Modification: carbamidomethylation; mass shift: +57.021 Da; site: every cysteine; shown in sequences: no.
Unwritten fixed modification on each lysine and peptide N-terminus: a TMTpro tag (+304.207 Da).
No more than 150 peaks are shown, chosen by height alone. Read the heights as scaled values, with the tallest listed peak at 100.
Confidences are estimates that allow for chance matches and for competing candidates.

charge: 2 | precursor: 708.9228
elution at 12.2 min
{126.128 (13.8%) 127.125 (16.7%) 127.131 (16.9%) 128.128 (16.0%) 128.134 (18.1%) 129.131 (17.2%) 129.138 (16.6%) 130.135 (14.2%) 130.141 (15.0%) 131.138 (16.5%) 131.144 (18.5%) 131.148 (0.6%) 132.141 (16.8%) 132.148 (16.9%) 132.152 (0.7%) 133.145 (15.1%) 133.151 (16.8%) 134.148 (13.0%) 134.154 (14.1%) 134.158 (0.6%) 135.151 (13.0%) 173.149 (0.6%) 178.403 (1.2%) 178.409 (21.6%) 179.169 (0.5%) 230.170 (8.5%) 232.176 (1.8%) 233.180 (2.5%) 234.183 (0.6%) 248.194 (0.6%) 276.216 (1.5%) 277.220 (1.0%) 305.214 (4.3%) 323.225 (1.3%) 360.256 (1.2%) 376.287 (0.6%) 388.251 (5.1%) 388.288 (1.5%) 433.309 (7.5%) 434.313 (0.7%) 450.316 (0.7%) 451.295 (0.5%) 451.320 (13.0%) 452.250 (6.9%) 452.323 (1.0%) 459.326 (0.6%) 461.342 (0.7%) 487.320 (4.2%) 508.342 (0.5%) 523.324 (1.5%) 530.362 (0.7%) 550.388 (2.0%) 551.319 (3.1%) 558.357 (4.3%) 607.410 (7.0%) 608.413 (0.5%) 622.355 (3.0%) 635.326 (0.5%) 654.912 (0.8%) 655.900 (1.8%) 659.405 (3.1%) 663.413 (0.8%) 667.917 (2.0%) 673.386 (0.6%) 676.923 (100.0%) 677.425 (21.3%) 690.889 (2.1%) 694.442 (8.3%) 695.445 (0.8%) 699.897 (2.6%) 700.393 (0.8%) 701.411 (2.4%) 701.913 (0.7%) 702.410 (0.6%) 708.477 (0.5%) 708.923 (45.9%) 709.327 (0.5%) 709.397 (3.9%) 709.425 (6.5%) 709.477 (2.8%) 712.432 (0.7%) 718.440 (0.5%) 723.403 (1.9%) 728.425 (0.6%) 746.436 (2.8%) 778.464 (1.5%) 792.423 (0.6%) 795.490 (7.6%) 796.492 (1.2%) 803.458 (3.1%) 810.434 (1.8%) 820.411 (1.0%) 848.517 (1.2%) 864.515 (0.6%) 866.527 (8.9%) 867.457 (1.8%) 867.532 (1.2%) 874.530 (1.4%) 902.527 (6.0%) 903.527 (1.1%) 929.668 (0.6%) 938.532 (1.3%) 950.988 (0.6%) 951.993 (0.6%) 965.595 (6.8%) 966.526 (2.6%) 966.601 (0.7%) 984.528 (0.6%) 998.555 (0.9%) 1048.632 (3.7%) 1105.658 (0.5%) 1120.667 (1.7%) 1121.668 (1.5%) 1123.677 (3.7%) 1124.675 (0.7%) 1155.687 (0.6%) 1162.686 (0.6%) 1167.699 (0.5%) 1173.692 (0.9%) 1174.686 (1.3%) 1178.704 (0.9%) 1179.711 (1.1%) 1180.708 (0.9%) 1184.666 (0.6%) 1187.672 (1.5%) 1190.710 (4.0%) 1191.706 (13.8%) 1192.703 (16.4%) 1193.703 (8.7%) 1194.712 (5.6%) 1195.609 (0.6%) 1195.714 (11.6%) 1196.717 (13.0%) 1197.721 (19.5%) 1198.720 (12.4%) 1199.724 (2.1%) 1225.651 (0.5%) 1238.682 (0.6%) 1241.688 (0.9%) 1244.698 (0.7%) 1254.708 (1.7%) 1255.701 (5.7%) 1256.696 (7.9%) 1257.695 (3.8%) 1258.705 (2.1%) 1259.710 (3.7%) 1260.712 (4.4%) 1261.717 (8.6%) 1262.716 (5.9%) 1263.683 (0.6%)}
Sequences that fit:
- M[Oxidation]VATSGVK	high
PTMs: oxidation on M1
Matched intensity: 69%
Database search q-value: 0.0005
Protein match: Origin recognition complex subunit 6 (ORC6, Q9Y5N6)
Protein positions: 161-168
Measured neutral mass: 1415.831 Da
Assigned peaks: tag reporter at 126.128, tag reporter at 127.125, tag reporter at 127.131, tag reporter at 128.128, tag reporter at 128.134, tag reporter at 129.131, tag reporter at 129.138, tag reporter at 130.135, tag reporter at 130.141, tag reporter at 131.138, tag reporter at 131.144, tag reporter at 131.148, tag reporter at 132.141, tag reporter at 132.148, tag reporter at 132.152, tag reporter at 133.145, tag reporter at 133.151, tag reporter at 134.148, tag reporter at 134.154, tag reporter at 134.158, tag reporter at 135.151, tag ion at 305.214, y1-H2O at 433.309, y1-H2O 13C at 434.313, y1 at 451.320, b1 at 452.250, y1 13C at 452.323, b2-CH4SO at 487.320, a2 at 523.324, y2 at 550.388, b2 at 551.319, b3-CH4SO at 558.357, y3 at 607.410, y3 13C at 608.413, b3 at 622.355, b4-CH4SO at 659.405, parent-CH4SO(2+) at 676.923, parent-CH4SO(2+) 13C at 677.425, y4 at 694.442, y4 13C at 695.445, parent(2+) at 708.923, parent(2+) 13C at 709.425, b4 at 723.403, b5-CH4SO at 746.436, y5-NH3 at 778.464, b5-H2O at 792.423, y5 at 795.490, y5 13C at 796.492, b6-CH4SO at 803.458, b5 at 810.434, y6-H2O at 848.517, y6 at 866.527, b6 at 867.457, y6 13C at 867.532, b7-CH4SO at 902.527, b7-CH4SO 13C at 903.527, a7 at 938.532, y7 at 965.595, b7 at 966.526, y7 13C at 966.601

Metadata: This one is from Homo sapiens. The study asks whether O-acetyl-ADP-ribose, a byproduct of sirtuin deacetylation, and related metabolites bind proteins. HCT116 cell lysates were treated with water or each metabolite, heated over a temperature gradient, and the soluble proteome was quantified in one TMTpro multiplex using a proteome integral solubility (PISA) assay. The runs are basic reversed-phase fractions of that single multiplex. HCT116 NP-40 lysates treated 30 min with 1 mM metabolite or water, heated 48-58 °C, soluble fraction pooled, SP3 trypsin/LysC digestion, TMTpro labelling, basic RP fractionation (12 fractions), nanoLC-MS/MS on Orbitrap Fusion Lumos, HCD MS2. Recorded for this sample: strain: HCT116; material: cell lysate; extract: soluble fraction after 48-58 °C heat gradient; multiplexed treatments: water control, O-acetyl-ADP-ribose, ADP-ribose, nicotinamide, NAD, AMP (1 mM each). The peptides come from proteins digested with trypsin. Data were collected with HCD fragmentation on Orbitrap Fusion Lumos.